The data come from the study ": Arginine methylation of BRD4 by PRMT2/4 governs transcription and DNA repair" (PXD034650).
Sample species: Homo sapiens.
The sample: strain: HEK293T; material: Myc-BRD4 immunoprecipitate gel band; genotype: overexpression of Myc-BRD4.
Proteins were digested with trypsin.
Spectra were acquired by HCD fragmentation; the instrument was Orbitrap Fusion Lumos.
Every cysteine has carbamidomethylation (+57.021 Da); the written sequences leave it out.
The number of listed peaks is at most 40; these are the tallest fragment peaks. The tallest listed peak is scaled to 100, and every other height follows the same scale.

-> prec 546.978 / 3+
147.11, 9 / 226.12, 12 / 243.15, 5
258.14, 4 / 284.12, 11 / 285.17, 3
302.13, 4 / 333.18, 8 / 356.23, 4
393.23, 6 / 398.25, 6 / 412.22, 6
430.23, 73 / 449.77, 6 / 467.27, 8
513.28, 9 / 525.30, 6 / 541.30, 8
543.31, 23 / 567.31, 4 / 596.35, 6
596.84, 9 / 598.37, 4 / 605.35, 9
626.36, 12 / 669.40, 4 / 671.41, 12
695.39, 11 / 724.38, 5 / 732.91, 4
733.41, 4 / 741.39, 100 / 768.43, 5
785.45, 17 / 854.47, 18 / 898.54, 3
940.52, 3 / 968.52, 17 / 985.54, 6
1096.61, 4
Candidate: RQLS[Formyl]LDINKLPGEK
Estimated confidence: highly likely, 85%
Could also be: anything else - less likely, 15%
Bonds covered: 11 of 13
Precursor neutral mass: 1637.912 Da
Residues the ladder does not order: R1-Q2, G12-E13
Peak annotations:
147.11, 9 y1 / 226.12, 12 unassigned / 243.15, 5 int(NK)
258.14, 4 y2-18 / 284.12, 11 int(PGE) / 285.17, 3 b2
302.13, 4 unassigned / 333.18, 8 y3 / 356.23, 4 int(INK)
393.23, 6 y7^2+ / 398.25, 6 b3 / 412.22, 6 y4-18
430.23, 73 y4 / 449.77, 6 y8^2+ / 467.27, 8 unassigned
513.28, 9 b4 / 525.30, 6 y5-18 / 541.30, 8 parent-17^3+
543.31, 23 y5 / 567.31, 4 unassigned / 596.35, 6 b10-18^2+
596.84, 9 b10-17^2+ / 598.37, 4 a5 / 605.35, 9 b10^2+
626.36, 12 b5 / 669.40, 4 unassigned / 671.41, 12 y6
695.39, 11 unassigned / 724.38, 5 unassigned / 732.91, 4 y13-18^2+
733.41, 4 y13-18^2+ iso1 / 741.39, 100 b6 / 768.43, 5 y7-17
785.45, 17 y7 / 854.47, 18 b7 / 898.54, 3 y8
940.52, 3 a8 / 968.52, 17 b8 / 985.54, 6 unassigned
1096.61, 4 b9